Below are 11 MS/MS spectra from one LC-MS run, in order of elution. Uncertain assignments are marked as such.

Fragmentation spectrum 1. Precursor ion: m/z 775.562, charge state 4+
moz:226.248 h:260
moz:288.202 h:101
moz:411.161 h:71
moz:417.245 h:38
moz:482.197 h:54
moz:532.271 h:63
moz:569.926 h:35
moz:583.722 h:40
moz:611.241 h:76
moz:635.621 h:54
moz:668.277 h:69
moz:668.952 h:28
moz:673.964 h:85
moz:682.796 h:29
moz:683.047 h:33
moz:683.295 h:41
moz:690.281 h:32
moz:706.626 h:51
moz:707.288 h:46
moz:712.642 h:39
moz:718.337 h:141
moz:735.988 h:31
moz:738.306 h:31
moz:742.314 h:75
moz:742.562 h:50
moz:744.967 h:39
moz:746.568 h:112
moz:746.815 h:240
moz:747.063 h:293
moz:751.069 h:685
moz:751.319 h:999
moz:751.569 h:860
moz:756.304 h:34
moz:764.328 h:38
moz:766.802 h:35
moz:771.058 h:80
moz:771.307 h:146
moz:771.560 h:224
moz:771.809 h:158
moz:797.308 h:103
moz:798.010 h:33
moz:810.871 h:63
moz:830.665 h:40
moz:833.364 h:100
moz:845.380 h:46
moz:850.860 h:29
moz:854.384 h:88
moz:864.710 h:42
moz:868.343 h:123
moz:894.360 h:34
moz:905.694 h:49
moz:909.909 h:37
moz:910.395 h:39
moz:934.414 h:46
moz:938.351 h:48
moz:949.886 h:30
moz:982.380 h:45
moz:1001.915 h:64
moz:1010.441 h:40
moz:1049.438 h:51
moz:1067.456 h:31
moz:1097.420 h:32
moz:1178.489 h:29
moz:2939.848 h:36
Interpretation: SGEHAEGEANDS(ph)QSGEKKEDTDGEDEIR - likely, 70%; SGEHAEGEANDSQS(ph)GEKKEDTDGEDEIR - unlikely, 25%
These differ only in where the modification sits.
Fragment matches under the best match: [(288.202, "y_2+ +IR"), (417.245, "y_3+ +E"), (532.271, "y_4+ +D"), (718.337, "y_6+ +GE"), (833.364, "y_7+ +D"), (934.414, "y_8+ +T"), (1049.438, "y_9+ +D"), (1178.489, "y_10+ +E"), (810.871, "y_14++"), (854.384, "y_15++ +S"), (569.926, "y_15+++"), (1001.915, "y_17++ +S(ph)Q"), (668.277, "y_17+++"), (706.626, "y_18+++ +D"), (707.288, "y_25++++"), (411.161, "b_4+"), (482.197, "b_5+ +A"), (611.241, "b_6+ +E"), (797.308, "b_8+ +GE"), (868.343, "b_9+ +A"), (982.380, "b_10+ +N"), (1097.420, "b_11+ +D"), (756.304, "b_21+++"), (845.380, "y_15-H2O++"), (909.909, "y_16-NH3++"), (1010.441, "y_18-H3PO4++"), (1067.456, "y_19-H3PO4++"), (583.722, "b_12-H3PO4++"), (751.069, "parent-H3PO4++++"), (771.058, "parent-H2O++++"), (771.307, "parent-NH3++++"), (751.319, "parent-H3PO4++++ 13C"), (751.569, "parent-H3PO4++++ 13C2"), (771.560, "parent-NH3++++ 13C"), (771.809, "parent-NH3++++ 13C2")]

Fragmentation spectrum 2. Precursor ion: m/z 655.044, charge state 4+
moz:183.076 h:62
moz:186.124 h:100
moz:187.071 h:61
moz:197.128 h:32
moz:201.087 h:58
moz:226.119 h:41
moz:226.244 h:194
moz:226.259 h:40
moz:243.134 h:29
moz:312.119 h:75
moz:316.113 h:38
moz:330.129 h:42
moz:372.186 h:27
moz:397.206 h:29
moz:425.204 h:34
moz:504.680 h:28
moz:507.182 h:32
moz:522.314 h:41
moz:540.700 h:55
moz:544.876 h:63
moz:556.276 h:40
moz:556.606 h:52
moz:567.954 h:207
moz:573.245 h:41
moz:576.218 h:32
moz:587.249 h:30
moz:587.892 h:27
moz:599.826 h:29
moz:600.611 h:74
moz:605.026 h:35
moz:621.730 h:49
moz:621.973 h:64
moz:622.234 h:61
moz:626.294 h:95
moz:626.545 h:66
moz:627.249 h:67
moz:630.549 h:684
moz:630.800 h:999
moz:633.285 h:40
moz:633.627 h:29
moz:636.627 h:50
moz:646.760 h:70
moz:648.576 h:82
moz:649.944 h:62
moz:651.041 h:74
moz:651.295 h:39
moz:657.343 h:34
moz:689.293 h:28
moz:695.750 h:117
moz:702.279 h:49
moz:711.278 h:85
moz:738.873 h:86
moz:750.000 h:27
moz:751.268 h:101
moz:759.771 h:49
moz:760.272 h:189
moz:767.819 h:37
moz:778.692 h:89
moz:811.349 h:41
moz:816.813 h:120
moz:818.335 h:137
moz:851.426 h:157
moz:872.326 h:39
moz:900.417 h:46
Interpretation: GKGEEMGEPQYDKEVS(ph)HNHLPR - probable, 90%
Fragment matches: [(522.314, "y_4+"), (900.417, "y_14++"), (600.611, "y_14+++"), (811.349, "y_20+++"), (186.124, "b_2+ +GK"), (372.186, "b_4+ +GE"), (689.293, "b_7+ +EMG"), (818.335, "b_8+ +E"), (599.826, "y_10-H3PO4++"), (657.343, "y_11-H3PO4++"), (738.873, "y_12-H3PO4++"), (851.426, "y_14-H3PO4++"), (226.119, "b_3-NH3+"), (630.549, "parent-H3PO4++++"), (316.113, "internal GEE"), (630.800, "parent-H3PO4++++ 13C")]

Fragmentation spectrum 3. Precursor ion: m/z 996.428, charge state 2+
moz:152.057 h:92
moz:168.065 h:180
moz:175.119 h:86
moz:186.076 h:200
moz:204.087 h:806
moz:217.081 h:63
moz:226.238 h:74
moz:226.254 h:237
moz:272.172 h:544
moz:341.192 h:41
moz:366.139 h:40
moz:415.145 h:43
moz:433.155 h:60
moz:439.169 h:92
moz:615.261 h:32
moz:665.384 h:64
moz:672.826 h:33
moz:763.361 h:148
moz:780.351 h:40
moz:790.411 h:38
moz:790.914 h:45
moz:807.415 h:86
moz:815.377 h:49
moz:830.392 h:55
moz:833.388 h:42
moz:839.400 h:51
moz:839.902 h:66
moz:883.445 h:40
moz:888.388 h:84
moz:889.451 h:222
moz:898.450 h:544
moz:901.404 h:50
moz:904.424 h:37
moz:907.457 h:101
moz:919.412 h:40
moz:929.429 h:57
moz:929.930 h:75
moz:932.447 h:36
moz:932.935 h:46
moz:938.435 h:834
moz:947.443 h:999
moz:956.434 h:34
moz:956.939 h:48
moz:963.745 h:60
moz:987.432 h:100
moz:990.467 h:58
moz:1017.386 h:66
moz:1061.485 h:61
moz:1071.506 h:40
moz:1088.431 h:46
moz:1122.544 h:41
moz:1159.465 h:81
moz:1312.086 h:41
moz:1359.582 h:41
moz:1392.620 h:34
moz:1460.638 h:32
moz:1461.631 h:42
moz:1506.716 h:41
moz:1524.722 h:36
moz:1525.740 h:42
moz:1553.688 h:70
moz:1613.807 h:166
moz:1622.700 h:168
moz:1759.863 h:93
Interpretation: TDSEVTSLAASS(ph)PARS(ph)PR - probable, 90%; TDSEVTSLAAS(ph)SPARS(ph)PR - unlikely, 10%
These differ only in where the modification sits.
Fragment matches under the best match: [(175.119, "y_1+ +R"), (272.172, "y_2+ +P"), (439.169, "y_3+ +S(ph)"), (763.361, "y_6+ +PAR"), (1017.386, "y_8+ +SS(ph)"), (1088.431, "y_9+ +A"), (1159.465, "y_10+ +A"), (1359.582, "y_12+ +SL"), (1460.638, "y_13+ +T"), (780.351, "y_14++ +V"), (888.388, "y_16++ +SE"), (217.081, "b_2+ +TD"), (433.155, "b_4+ +SE"), (833.388, "b_8+"), (904.424, "b_9+ +A"), (1553.688, "b_15+"), (341.192, "y_3-H3PO4+"), (665.384, "y_6-H3PO4+"), (919.412, "y_8-H3PO4+"), (1061.485, "y_10-H3PO4+"), (839.400, "y_16-H3PO4++"), (415.145, "b_4-H2O+"), (615.261, "b_6-H2O+"), (815.377, "b_8-H2O+"), (1622.700, "b_16-H3PO4+"), (947.443, "parent-H3PO4++"), (987.432, "parent-H2O++"), (839.902, "y_16-H3PO4++ 13C"), (1461.631, "y_13+ 13C")]

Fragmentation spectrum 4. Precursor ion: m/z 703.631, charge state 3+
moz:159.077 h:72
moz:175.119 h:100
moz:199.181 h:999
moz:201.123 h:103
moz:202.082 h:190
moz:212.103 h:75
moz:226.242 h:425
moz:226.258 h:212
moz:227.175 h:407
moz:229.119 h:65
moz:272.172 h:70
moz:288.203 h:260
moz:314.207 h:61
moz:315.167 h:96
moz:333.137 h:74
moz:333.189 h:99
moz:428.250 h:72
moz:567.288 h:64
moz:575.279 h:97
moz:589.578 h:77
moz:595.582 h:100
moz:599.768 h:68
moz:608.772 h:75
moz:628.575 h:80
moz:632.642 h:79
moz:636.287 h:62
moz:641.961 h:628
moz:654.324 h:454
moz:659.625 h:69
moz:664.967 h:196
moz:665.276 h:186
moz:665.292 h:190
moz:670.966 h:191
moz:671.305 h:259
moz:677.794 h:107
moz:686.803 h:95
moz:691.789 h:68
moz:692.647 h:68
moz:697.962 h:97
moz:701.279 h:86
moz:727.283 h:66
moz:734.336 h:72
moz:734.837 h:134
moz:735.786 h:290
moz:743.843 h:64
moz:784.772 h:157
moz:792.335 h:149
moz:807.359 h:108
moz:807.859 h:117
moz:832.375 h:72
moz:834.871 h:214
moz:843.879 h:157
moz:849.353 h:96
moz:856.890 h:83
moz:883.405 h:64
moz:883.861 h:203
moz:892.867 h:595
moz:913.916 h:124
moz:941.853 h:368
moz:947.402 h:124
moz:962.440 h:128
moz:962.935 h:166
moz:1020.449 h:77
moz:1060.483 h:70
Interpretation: LLSNLS(ph)SSS(ph)LDTNHM(ox)ASR - possible, 45%; LLSNLS(ph)SS(ph)SLDTNHM(ox)ASR - unlikely, 35%; LLSNLSS(ph)SS(ph)LDTNHM(ox)ASR - unlikely, 5%; LLSNLS(ph)S(ph)SSLDTNHM(ox)ASR - unlikely, 5%
These differ only in where the modification sits.
Fragment matches under the best match: [(175.119, "y_1+ +R"), (333.189, "y_3+ +AS"), (832.375, "y_7+"), (947.402, "y_8+ +D"), (1060.483, "y_9+ +L"), (701.279, "y_12++ +SSS(ph)"), (784.772, "y_13++ +S(ph)"), (941.853, "y_16++ +SNL"), (227.175, "b_2+ +LL"), (314.207, "b_3+ +S"), (428.250, "b_4+ +N"), (883.405, "y_8-CH4SO+"), (608.772, "y_11-H3PO4++"), (735.786, "y_13-H3PO4++"), (792.335, "y_14-H3PO4++"), (849.353, "y_15-H3PO4++"), (892.867, "y_16-H3PO4++"), (199.181, "a_2+"), (670.966, "parent-H3PO4+++"), (697.962, "parent-NH3+++"), (315.167, "internal LSN"), (671.305, "parent-H3PO4+++ 13C")]

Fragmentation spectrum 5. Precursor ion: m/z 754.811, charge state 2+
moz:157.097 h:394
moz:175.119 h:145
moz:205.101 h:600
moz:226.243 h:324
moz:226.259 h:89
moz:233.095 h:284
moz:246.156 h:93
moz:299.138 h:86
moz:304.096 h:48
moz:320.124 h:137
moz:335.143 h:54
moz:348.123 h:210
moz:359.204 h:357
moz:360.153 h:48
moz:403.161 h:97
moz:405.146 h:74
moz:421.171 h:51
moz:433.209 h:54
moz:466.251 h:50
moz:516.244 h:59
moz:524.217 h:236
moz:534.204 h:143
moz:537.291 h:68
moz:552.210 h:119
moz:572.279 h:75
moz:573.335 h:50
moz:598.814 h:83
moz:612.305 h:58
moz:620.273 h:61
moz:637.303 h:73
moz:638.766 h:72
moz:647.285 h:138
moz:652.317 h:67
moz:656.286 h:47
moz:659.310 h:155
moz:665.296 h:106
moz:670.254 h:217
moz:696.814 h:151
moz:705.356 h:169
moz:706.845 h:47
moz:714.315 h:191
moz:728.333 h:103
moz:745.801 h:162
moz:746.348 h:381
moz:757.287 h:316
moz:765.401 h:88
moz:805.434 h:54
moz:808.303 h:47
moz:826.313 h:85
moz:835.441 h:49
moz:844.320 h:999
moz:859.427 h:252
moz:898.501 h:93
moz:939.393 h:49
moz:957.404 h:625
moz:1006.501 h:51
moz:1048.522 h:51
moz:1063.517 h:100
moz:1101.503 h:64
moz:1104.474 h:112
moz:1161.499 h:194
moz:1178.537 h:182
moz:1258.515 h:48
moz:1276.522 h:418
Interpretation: TMDGFLSSGSS(ph)PSR - probable, 90%; TMDGFLSSGS(ph)SPSR - unlikely, 5%
These differ only in where the modification sits.
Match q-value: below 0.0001
Fragment matches under the best match: [(175.119, "y_1+ +R"), (359.204, "y_3+ +PS"), (670.254, "y_6+ +GSS(ph)"), (757.287, "y_7+ +S"), (844.320, "y_8+ +S"), (957.404, "y_9+ +L"), (1104.474, "y_10+ +F"), (1161.499, "y_11+ +G"), (1276.522, "y_12+ +D"), (638.766, "y_12++"), (233.095, "b_2+ +TM"), (348.123, "b_3+ +D"), (405.146, "b_4+ +G"), (552.210, "b_5+ +F"), (665.296, "b_6+ +L"), (572.279, "y_6-H3PO4+"), (659.310, "y_7-H3PO4+"), (746.348, "y_8-H3PO4+"), (826.313, "y_8-H2O+"), (859.427, "y_9-H3PO4+"), (939.393, "y_9-H2O+"), (1006.501, "y_10-H3PO4+"), (1063.517, "y_11-H3PO4+"), (1178.537, "y_12-H3PO4+"), (1258.515, "y_12-H2O+"), (534.204, "b_5-H2O+"), (647.285, "b_6-H2O+"), (205.101, "a_2+"), (320.124, "a_3+"), (524.217, "a_5+"), (637.303, "a_6+"), (745.801, "parent-H2O++"), (304.096, "internal MDG"), (433.209, "internal DGFL")]

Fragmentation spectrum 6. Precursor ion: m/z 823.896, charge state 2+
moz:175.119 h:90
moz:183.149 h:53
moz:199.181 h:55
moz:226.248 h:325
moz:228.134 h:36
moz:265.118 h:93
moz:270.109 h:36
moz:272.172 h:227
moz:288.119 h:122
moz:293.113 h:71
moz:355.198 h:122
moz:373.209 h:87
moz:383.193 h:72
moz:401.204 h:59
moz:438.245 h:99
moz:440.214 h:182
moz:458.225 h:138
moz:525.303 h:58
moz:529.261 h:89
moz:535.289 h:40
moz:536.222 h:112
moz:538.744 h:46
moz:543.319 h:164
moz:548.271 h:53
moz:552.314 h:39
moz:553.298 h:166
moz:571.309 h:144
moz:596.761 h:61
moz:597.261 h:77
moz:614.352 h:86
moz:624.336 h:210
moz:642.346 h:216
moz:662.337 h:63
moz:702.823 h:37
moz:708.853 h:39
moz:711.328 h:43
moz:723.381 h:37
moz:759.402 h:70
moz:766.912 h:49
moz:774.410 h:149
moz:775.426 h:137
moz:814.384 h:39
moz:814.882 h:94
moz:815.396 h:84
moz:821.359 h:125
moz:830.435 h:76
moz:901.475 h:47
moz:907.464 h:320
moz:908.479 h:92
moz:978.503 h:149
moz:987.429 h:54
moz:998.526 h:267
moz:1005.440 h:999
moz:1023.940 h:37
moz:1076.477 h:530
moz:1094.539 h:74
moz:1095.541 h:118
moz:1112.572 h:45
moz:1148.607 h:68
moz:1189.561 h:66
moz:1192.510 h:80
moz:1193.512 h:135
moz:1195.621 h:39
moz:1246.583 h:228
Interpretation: ETGIGIAPSPSTPS(ph)PR - confident, 99%
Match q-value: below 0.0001
Fragment matches: [(175.119, "y_1+ +R"), (272.172, "y_2+ +P"), (536.222, "y_4+ +PS(ph)"), (821.359, "y_7+ +PST"), (1005.440, "y_9+ +PS"), (1076.477, "y_10+ +A"), (538.744, "y_10++"), (1189.561, "y_11+ +I"), (1246.583, "y_12+ +G"), (708.853, "y_14++ +GI"), (288.119, "b_3+ +ETG"), (401.204, "b_4+ +I"), (458.225, "b_5+ +G"), (571.309, "b_6+ +I"), (642.346, "b_7+ +A"), (438.245, "y_4-H3PO4+"), (723.381, "y_7-H3PO4+"), (907.464, "y_9-H3PO4+"), (987.429, "y_9-H2O+"), (978.503, "y_10-H3PO4+"), (1148.607, "y_12-H3PO4+"), (270.109, "b_3-H2O+"), (383.193, "b_4-H2O+"), (440.214, "b_5-H2O+"), (553.298, "b_6-H2O+"), (624.336, "b_7-H2O+"), (373.209, "a_4+"), (614.352, "a_7+"), (814.882, "parent-H2O++"), (228.134, "internal GIG")]

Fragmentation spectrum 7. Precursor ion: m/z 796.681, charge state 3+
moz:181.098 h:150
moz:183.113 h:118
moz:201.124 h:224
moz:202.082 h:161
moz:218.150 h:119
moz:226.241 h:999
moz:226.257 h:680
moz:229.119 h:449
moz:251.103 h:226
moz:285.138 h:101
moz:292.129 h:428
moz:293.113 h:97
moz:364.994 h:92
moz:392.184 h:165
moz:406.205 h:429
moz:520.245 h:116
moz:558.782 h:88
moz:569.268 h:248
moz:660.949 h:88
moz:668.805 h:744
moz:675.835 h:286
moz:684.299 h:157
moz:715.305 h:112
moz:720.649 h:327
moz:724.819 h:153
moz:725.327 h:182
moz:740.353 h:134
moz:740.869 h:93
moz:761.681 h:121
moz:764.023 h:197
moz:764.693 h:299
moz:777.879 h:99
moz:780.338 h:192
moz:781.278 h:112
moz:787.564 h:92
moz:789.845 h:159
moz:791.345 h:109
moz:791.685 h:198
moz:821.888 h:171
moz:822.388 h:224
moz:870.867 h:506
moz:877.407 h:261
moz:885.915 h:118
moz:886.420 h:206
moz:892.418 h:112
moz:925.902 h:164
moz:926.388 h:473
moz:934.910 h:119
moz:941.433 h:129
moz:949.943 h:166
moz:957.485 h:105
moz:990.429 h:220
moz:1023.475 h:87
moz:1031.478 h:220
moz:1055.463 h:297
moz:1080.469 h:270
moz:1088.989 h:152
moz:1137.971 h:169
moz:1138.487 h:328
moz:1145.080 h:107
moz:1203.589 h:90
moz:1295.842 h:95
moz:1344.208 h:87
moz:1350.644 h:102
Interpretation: IDYQQYEFSDSDKEAT(ph)GLAK - probable, 90%; IDYQQYEFSDS(ph)DKEATGLAK - unlikely, 5%
These differ only in where the modification sits.
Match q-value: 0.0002
Fragment matches under the best match: [(218.150, "y_2+ +AK"), (569.268, "y_5+ +T(ph)GL"), (285.138, "y_5++"), (724.819, "y_13++"), (870.867, "y_15++ +YE"), (934.910, "y_16++ +Q"), (1080.469, "y_18++ +YQ"), (720.649, "y_18+++"), (1137.971, "y_19++ +D"), (229.119, "b_2+ +ID"), (392.184, "b_3+ +Y"), (520.245, "b_4+ +Q"), (558.782, "y_11-H3PO4++"), (1203.589, "y_12-H3PO4+"), (1350.644, "y_13-H3PO4+"), (675.835, "y_13-H3PO4++"), (740.353, "y_14-H3PO4++"), (780.338, "y_14-H2O++"), (821.888, "y_15-H3PO4++"), (885.915, "y_16-H3PO4++"), (925.902, "y_16-H2O++"), (926.388, "y_16-NH3++"), (949.943, "y_17-H3PO4++"), (990.429, "y_17-NH3++"), (1031.478, "y_18-H3PO4++"), (1088.989, "y_19-H3PO4++"), (201.124, "a_2+"), (764.023, "parent-H3PO4+++"), (725.327, "y_13++ 13C"), (822.388, "y_15-H3PO4++ 13C"), (886.420, "y_16-H3PO4++ 13C")]

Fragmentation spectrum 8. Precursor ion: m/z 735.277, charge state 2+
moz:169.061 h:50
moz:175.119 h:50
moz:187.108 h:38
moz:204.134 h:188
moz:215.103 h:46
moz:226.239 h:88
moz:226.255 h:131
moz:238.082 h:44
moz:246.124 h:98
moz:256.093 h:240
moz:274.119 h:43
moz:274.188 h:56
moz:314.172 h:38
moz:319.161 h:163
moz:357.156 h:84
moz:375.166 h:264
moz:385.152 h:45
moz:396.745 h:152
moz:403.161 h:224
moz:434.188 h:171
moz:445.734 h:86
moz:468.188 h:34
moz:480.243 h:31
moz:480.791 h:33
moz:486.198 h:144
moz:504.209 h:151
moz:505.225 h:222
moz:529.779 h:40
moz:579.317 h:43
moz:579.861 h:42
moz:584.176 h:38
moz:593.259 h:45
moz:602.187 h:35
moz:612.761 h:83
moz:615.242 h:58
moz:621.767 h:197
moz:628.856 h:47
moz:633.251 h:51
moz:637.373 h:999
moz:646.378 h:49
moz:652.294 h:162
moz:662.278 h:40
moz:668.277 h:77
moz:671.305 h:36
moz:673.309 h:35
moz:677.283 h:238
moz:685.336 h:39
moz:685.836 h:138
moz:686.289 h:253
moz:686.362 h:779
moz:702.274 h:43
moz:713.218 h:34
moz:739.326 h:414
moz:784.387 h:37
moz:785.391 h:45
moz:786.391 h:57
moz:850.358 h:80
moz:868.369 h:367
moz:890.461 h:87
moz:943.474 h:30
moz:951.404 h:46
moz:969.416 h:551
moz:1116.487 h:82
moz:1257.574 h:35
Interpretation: (ac)-SGS(ph)FTESFADDGK - confident, 98%
Fragment matches: [(204.134, "y_2+ +GK"), (319.161, "y_3+ +D"), (434.188, "y_4+ +D"), (505.225, "y_5+ +A"), (652.294, "y_6+ +F"), (739.326, "y_7+ +S"), (868.369, "y_8+ +E"), (969.416, "y_9+ +T"), (1116.487, "y_10+ +F"), (602.187, "b_5+"), (187.108, "y_2-NH3+"), (850.358, "y_8-H2O+"), (951.404, "y_9-H2O+"), (593.259, "y_11-H3PO4++"), (621.767, "y_12-H3PO4++"), (169.061, "b_2-H2O+"), (256.093, "b_3-H3PO4+"), (403.161, "b_4-H3PO4+"), (504.209, "b_5-H3PO4+"), (584.176, "b_5-H2O+"), (633.251, "b_6-H3PO4+"), (713.218, "b_6-H2O+"), (686.289, "parent-H3PO4++")]

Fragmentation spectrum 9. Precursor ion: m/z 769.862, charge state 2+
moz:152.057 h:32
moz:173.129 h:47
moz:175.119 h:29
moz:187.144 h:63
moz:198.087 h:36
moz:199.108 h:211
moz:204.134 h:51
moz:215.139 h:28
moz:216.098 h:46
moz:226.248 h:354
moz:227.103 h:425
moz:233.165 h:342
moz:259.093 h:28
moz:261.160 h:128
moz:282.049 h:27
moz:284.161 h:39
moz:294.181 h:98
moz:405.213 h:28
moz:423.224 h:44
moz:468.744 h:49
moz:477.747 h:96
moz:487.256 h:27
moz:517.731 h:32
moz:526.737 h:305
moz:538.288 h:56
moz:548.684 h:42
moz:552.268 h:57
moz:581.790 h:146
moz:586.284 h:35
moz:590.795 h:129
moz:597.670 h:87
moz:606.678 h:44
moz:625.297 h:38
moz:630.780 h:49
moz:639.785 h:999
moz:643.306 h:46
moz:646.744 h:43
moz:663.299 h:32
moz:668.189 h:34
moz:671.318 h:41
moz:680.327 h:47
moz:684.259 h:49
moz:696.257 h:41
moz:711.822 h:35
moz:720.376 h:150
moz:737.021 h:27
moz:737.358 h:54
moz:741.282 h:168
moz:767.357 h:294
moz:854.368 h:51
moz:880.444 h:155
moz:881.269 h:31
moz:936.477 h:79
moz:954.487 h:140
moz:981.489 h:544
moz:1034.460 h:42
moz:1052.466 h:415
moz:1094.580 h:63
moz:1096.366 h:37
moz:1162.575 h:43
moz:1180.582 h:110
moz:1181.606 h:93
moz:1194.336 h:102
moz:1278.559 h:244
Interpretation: FIPEPTLGPS(ph)TDGK - possible, 50%; FIPEPTLGPST(ph)DGK - possible, 40%
These differ only in where the modification sits.
Fragment matches under the best match: [(204.134, "y_2+ +GK"), (684.259, "y_6+"), (741.282, "y_7+ +G"), (854.368, "y_8+ +L"), (1052.466, "y_10+ +PT"), (526.737, "y_10++"), (1278.559, "y_12+ +PE"), (639.785, "y_12++"), (261.160, "b_2+ +FI"), (487.256, "b_4+ +PE"), (586.284, "y_6-H3PO4+"), (643.306, "y_7-H3PO4+"), (954.487, "y_10-H3PO4+"), (1034.460, "y_10-H2O+"), (477.747, "y_10-H3PO4++"), (517.731, "y_10-H2O++"), (1180.582, "y_12-H3PO4+"), (590.795, "y_12-H3PO4++"), (630.780, "y_12-H2O++"), (233.165, "a_2+"), (187.144, "internal TL-CO"), (199.108, "internal PT"), (215.139, "internal TL"), (227.103, "internal PE"), (538.288, "internal PEPTL")]

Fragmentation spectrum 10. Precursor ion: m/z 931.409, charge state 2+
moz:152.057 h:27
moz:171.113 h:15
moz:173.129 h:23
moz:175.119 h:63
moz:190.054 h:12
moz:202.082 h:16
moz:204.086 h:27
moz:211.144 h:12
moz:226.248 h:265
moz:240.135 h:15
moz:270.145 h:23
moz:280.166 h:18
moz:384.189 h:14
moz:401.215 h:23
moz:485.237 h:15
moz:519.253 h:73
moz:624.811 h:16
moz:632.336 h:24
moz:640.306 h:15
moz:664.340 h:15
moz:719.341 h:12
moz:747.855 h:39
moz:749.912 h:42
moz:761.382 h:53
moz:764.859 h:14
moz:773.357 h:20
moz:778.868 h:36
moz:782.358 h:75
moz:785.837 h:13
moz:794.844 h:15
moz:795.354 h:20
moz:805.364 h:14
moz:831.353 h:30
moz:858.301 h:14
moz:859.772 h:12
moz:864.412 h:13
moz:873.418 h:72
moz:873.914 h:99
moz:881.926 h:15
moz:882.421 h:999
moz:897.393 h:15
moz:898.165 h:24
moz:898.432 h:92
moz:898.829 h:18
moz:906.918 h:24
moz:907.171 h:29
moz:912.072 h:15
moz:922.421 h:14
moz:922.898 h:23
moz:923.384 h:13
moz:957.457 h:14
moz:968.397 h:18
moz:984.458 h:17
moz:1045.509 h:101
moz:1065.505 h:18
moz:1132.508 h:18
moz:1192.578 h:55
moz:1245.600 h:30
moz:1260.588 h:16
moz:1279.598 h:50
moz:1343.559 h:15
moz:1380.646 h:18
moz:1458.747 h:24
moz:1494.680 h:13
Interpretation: SIS(ph)NTSFFHEISQER - confident, 98%
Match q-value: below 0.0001
Fragment matches: [(175.119, "y_1+ +R"), (519.253, "y_4+ +SQE"), (632.336, "y_5+ +I"), (761.382, "y_6+ +E"), (898.432, "y_7+ +H"), (1045.509, "y_8+ +F"), (1192.578, "y_9+ +F"), (1279.598, "y_10+ +S"), (640.306, "y_10++"), (1380.646, "y_11+ +T"), (1494.680, "y_12+ +N"), (747.855, "y_12++"), (831.353, "y_13++ +S(ph)"), (1343.559, "b_11+"), (782.358, "y_13-H3PO4++"), (270.145, "b_3-H3PO4+"), (384.189, "b_4-H3PO4+"), (485.237, "b_5-H3PO4+"), (719.341, "b_7-H3PO4+"), (1132.508, "b_10-H3PO4+"), (1245.600, "b_11-H3PO4+"), (795.354, "b_14-H3PO4++"), (173.129, "a_2+"), (882.421, "parent-H3PO4++"), (922.421, "parent-H2O++"), (922.898, "parent-NH3++")]

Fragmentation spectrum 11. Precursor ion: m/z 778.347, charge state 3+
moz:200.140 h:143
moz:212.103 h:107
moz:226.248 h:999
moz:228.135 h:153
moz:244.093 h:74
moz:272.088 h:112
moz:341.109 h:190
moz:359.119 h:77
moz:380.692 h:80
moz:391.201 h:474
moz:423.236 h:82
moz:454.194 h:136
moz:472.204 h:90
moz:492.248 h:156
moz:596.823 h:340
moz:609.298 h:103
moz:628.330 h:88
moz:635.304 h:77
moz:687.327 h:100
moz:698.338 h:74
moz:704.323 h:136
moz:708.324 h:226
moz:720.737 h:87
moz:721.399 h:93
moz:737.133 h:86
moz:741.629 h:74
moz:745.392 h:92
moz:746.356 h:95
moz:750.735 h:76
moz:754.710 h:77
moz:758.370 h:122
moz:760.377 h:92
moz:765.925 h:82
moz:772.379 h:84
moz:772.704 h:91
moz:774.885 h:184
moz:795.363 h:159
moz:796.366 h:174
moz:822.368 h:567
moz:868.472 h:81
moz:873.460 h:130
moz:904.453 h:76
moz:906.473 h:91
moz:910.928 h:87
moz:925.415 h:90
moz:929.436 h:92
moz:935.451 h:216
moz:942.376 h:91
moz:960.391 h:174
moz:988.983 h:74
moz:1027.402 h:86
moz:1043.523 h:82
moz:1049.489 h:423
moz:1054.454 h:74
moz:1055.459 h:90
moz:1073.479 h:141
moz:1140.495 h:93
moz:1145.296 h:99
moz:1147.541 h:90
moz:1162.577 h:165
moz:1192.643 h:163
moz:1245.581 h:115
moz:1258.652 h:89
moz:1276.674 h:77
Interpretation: S(ph)SDSLSGTNELLNINSETPM(ox)K - possible, 45%; SSDS(ph)LSGTNELLNINSETPM(ox)K - unlikely, 20%; SS(ph)DSLSGTNELLNINSETPM(ox)K - unlikely, 15%; SSDSLS(ph)GTNELLNINSETPM(ox)K - unlikely, 10%
These differ only in where the modification sits.
Fragment matches under the best match: [(391.201, "y_3+ +PM(ox)K"), (492.248, "y_4+ +T"), (708.324, "y_6+ +SE"), (822.368, "y_7+ +N"), (935.451, "y_8+ +I"), (1049.489, "y_9+ +N"), (1162.577, "y_10+ +L"), (758.370, "y_7-CH4SO+"), (272.088, "b_3-H3PO4+"), (359.119, "b_4-H3PO4+"), (472.204, "b_5-H3PO4+"), (960.391, "b_10-H3PO4+"), (1073.479, "b_11-H3PO4+")]

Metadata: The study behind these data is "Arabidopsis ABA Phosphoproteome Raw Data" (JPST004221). Species sampled: Arabidopsis thaliana. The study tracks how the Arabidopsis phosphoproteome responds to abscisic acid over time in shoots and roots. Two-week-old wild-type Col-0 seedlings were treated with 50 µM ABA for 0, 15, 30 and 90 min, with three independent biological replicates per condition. Recorded for this sample: strain: Col-0; genotype: wild type; material: root; treatment: abscisic acid (ABA); dose: 50 µM; time: 0 min; extract: phosphopeptide enrichment (HAMMOC). Cleavage enzyme: trypsin. Acquisition details: instrument Q Exactive, fragmentation HCD.